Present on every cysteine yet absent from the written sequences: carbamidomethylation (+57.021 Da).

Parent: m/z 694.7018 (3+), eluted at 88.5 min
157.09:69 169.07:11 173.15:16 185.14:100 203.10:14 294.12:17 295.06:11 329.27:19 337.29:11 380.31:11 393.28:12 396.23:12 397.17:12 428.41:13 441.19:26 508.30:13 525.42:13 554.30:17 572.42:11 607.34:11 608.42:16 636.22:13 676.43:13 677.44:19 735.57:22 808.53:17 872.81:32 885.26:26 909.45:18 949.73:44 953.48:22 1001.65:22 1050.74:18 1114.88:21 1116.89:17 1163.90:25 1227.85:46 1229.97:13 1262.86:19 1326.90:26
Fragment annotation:
185.14,b(2)
157.09,a(2)
1227.85,y(10)
949.73,y(17)++
872.81,y(7)
885.26,y(16)++
1326.90,y(11)
1001.65,y(8)
735.57,y(6)
1114.88,y(9)
294.12,y(2)
525.42,b(6)-NH3
508.30,y(4)
428.41,b(5) or b(9)++
393.28,y(3)
Interpretation: LAEGGNTLVIIEHNLDVM[Oxidation]K
Certainty: 99%
Elemental formula: C90H152N24O30S | Calculated monoisotopic mass: 2081.0827 Da | Matched intensity: 55% | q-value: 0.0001 | Source protein: UvrABC system protein A (uvrA, Q46577) | Residues: 916-934 | Precursor neutral mass: 2081.084 Da

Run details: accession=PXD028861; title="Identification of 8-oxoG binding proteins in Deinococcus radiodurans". This one is from Deinococcus radiodurans R1 = ATCC 13939 = DSM 20539. The study searches for proteins in Deinococcus radiodurans that preferentially bind RNA carrying the oxidative lesion 8-oxoG. Whole-cell lysates were pulled down with biotinylated RNA oligonucleotides carrying 8-oxoG or unmodified guanine, and the bound proteins were identified by LC-MS/MS and compared between the two baits. Sample conditions: strain: R1 (ATCC 13939); material: whole-cell lysate; genotype: wild type; treatment: 8-oxoG-modified RNA bait; medium: TGY; time: harvested at OD600 0.8; extract: RNA affinity pull-down eluate. The digestion used trypsin. Note that fragmentation was by HCD. Fragments were measured at unit resolution, so match them within 0.5 m/z.